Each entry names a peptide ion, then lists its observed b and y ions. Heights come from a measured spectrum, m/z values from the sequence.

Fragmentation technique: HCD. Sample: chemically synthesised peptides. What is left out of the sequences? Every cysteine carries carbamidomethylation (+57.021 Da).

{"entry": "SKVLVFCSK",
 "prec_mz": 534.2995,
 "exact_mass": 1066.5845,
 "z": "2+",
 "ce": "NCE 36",
 "peaks": [[147.113,12.3,"y1"],[216.134,95.6,"b2"],[234.145,28.3,"y2"],[315.203,51.2,"b3"],[394.175,71.8,"y3"],[428.287,9.6,"b4"],[490.784,3.9,"y8^2"],[527.355,3.9,"b5"],[541.244,100.0,"y4"],[640.312,59.6,"y5"],[674.424,0.7,"b6"],[753.396,90.0,"y6"],[834.454,2.2,"b7"],[852.465,78.5,"y7"]]}

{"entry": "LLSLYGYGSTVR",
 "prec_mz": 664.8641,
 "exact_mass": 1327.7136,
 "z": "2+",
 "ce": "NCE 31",
 "peaks": [[175.119,13.3,"y1"],[227.175,45.5,"b2"],[314.207,37.3,"b3"],[427.292,2.6,"b4"],[451.722,6.8,"y8^2"],[462.267,4.4,"y4"],[519.289,24.6,"y5"],[682.352,21.5,"y6"],[739.373,100.0,"y7"],[902.437,96.9,"y8"],[1015.521,20.3,"y9"],[1102.553,87.7,"y10"],[1215.637,4.2,"y11"]]}

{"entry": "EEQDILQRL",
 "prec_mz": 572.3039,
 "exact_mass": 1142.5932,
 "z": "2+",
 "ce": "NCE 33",
 "peaks": [[132.102,1.6,"y1"],[259.092,7.4,"b2"],[265.176,1.0,"y4^2"],[288.203,21.0,"y2"],[321.719,0.3,"y5^2"],[387.151,2.1,"b3"],[416.262,51.3,"y3"],[443.261,1.2,"y7^2"],[502.178,4.2,"b4"],[529.346,100.0,"y4"],[615.262,1.4,"b5"],[642.430,36.1,"y5"],[728.346,0.2,"b6"],[757.457,51.2,"y6"],[885.515,28.4,"y7"],[1012.506,0.5,"b8"],[1014.558,1.5,"y8"]]}

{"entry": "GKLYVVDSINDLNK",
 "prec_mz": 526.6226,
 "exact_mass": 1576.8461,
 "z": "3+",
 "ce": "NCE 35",
 "peaks": [[131.081,4.9,"y2^2"],[147.113,57.9,"y1"],[186.124,29.3,"b2"],[261.156,37.8,"y2"],[299.208,11.0,"b3"],[330.708,5.0,"b6^2"],[374.240,21.5,"y3"],[462.271,26.5,"b4"],[489.267,29.6,"y4"],[561.340,60.1,"b5"],[603.310,100.0,"y5"],[640.330,6.0,"y11^2"],[660.408,13.3,"b6"],[716.378,18.1,"b13^2"],[716.394,18.1,"y6"],[775.435,16.1,"b7"],[803.426,26.3,"y7"],[862.467,19.6,"b8"],[918.453,24.9,"y8"]]}

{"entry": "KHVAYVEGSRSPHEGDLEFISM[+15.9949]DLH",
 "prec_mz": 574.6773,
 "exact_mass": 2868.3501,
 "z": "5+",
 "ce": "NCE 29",
 "peaks": [[156.077,33.1,"y1"],[266.161,5.6,"b2"],[269.161,12.0,"y2"],[309.631,14.0,"y5^2"],[365.230,3.5,"b3"],[366.173,7.5,"y6^2"],[384.188,10.7,"y3"],[436.267,1.5,"b4"],[439.707,2.3,"y7^2"],[483.585,0.9,"b13^3"],[531.223,10.8,"y4"],[583.948,34.2,"b16^3"],[599.330,2.0,"b5"],[618.255,88.3,"y5"],[621.643,23.2,"b17^3"],[664.657,100.0,"b18^3"],[713.680,24.8,"b19^3"],[724.873,4.5,"b13^2"],[731.339,12.4,"y6"],[789.395,2.5,"b14^2"],[817.905,1.3,"b15^2"],[827.441,1.4,"b7"],[875.419,6.0,"b16^2"],[878.408,4.3,"y7"],[931.961,3.1,"b17^2"],[996.482,22.7,"b18^2"],[1070.016,2.1,"b19^2"]]}

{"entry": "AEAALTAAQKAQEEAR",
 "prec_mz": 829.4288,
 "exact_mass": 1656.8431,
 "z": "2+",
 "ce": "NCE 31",
 "peaks": [[175.119,9.8,"y1"],[201.087,23.7,"b2"],[246.156,24.2,"y2"],[272.124,65.4,"b3"],[343.161,57.8,"b4"],[375.199,10.7,"y3"],[456.245,14.3,"b5"],[504.241,8.7,"y4"],[515.767,4.4,"y9^2"],[551.286,9.6,"y10^2"],[557.293,13.5,"b6"],[601.810,31.0,"y11^2"],[628.330,7.3,"b7"],[632.300,17.3,"y5"],[658.352,24.1,"y12^2"],[693.870,24.6,"y13^2"],[699.367,7.2,"b8"],[703.337,46.2,"y6"],[729.389,32.1,"y14^2"],[793.910,5.4,"y15^2"],[827.426,4.4,"b9"],[831.432,42.7,"y7"],[955.521,1.8,"b10"],[959.490,44.7,"y8"],[1026.558,5.6,"b11"],[1030.528,73.6,"y9"],[1101.565,71.0,"y10"],[1154.616,2.0,"b12"],[1202.612,100.0,"y11"],[1283.659,1.3,"b13"],[1315.696,28.1,"y12"],[1386.734,6.8,"y13"],[1412.702,3.1,"b14"],[1457.771,2.1,"y14"]]}

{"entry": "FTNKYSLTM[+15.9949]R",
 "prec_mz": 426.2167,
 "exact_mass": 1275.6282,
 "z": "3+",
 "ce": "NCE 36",
 "peaks": [[175.119,87.8,"y1"],[212.105,3.0,"y3^2"],[249.123,17.9,"b2"],[322.154,24.6,"y2"],[423.202,74.1,"y3"],[457.742,19.0,"y7^2"],[536.286,28.0,"y4"],[623.318,100.0,"y5"],[654.325,10.2,"b5"],[741.357,10.6,"b6"],[786.381,87.6,"y6"],[914.476,9.5,"y7"]]}

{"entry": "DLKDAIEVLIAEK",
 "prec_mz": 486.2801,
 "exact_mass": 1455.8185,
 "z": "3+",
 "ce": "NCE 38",
 "peaks": [[147.113,39.6,"y1"],[229.118,12.3,"b2"],[276.155,40.0,"y2"],[287.184,2.5,"y5^2"],[347.193,100.0,"y3"],[357.213,6.3,"b3"],[460.277,65.4,"y4"],[472.240,21.9,"b4"],[543.277,59.4,"b5"],[573.361,39.3,"y5"],[656.361,27.6,"b6"],[672.429,13.2,"y6"],[785.404,26.0,"b7"],[801.472,5.6,"y7"],[884.472,10.0,"b8"]]}